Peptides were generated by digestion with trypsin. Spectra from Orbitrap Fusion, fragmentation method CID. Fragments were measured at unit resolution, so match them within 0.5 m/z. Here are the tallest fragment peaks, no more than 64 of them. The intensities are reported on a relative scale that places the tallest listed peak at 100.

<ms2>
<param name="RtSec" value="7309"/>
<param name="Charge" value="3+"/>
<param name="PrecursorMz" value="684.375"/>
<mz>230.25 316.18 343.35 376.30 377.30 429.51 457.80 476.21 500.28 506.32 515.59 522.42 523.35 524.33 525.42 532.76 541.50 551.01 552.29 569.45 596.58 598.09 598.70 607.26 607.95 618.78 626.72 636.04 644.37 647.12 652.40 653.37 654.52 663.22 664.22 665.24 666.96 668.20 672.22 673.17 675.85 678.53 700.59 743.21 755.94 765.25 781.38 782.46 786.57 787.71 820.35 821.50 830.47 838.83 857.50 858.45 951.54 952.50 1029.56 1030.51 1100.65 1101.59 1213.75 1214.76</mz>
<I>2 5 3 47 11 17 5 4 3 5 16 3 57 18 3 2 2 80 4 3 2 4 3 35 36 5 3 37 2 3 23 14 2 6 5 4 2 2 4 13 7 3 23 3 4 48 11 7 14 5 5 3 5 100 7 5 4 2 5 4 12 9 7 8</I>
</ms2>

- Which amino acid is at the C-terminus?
  Lysine (K)

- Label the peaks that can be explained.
  376.30 -> y1 +K[TMT6plex]; 523.35 -> y2 +F; 652.40 -> y3 +E; 781.38 -> y4 +E; 951.54 -> y6 +LG; 569.45 -> y8^2 +DA; 343.35 -> b1 +[TMT6plex]-I; 673.17 -> b4 +SNE; 786.57 -> b5 +I; 857.50 -> b6 +A; 429.51 -> b6^2; 457.80 -> b7^2 +G; 1029.56 -> b8 +D; 515.59 -> b8^2; 1100.65 -> b9 +A; 551.01 -> b9^2; 1213.75 -> b10 +L; 607.26 -> b10^2; 636.04 -> b11^2 +G; 700.59 -> b12^2 +E; 765.25 -> b13^2 +E; 838.83 -> b14^2 +F; 377.30 -> y1 13C; 524.33 -> y2 13C; 787.71 -> b5 13C; 858.45 -> b6 13C; 952.50 -> y6 13C; 1101.59 -> b9 13C

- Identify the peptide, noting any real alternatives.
  #1 [TMT6plex]-ISNEIAGDALGEEFK[TMT6plex] (confidence 99%)

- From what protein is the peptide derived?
  40S ribosomal protein S6 (PAPYR_10162, A0ABQ8UC79), residues 32 to 46.

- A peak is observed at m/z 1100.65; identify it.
  mz=1100.65; ion=b9; description=the first 9 residues (ISNEIAGDA), charge 1+

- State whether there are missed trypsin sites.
  Missed sites: 0.

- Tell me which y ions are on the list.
  y1, y2, y3, y4, y6 and y8.